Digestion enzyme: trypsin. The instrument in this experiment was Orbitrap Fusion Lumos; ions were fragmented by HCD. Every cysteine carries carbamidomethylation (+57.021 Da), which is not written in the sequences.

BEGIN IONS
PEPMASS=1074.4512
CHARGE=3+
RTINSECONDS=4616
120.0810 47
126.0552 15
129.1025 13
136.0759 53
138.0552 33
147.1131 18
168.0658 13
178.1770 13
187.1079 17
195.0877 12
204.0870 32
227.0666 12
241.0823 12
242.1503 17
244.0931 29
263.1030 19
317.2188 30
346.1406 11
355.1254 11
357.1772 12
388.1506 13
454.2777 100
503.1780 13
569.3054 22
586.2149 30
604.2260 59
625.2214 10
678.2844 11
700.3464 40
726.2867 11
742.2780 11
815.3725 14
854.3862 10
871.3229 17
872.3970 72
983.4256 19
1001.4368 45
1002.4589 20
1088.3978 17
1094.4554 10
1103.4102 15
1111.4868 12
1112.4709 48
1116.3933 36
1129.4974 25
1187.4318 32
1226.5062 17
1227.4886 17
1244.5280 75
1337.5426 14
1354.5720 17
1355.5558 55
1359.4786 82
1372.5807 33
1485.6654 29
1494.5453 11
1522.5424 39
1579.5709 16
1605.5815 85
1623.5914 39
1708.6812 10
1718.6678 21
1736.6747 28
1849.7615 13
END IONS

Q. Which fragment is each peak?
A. 147.1131 y1; 317.2188 y3; 454.2777 y4; 569.3054 y5; 700.3464 y6; 815.3725 y7; 872.3970 y8; 1001.4368 y9; 1129.4974 y10; 1244.5280 y11; 1372.5807 y12; 1485.6654 y13; 241.0823 b2; 388.1506 b3; 503.1780 b4; 604.2260 b5; 1116.3933 b9; 1187.4318 b10; 1359.4786 b12; 1522.5424 b13; 1623.5914 b14; 1736.6747 b15; 1849.7615 b16; 129.1025 y1-H2O; 854.3862 y8-H2O; 983.4256 y9-H2O; 1111.4868 y10-H2O; 1112.4709 y10-NH3; 1226.5062 y11-H2O; 1227.4886 y11-NH3; 1354.5720 y12-H2O; 1355.5558 y12-NH3; 678.2844 y12-NH3++; 586.2149 b5-H2O; 1605.5815 b14-H2O; 1718.6678 b15-H2O; 1088.3978 a9; 1494.5453 a13; 1708.6812 a15; 195.0877 internal HG; 242.1503 internal LQ; 244.0931 internal QD; 263.1030 internal FD; 357.1772 internal LQD; 120.0810 imm. F; 136.0759 imm. Y

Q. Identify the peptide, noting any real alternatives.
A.
1. [Gln->pyro-Glu]-QEFDTMEDHAGDYTLLQDQEGDMDHGLK: 0.99

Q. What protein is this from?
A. Microtubule-associated protein tau (Mapt, P10637, Mus musculus), residues 6 to 33.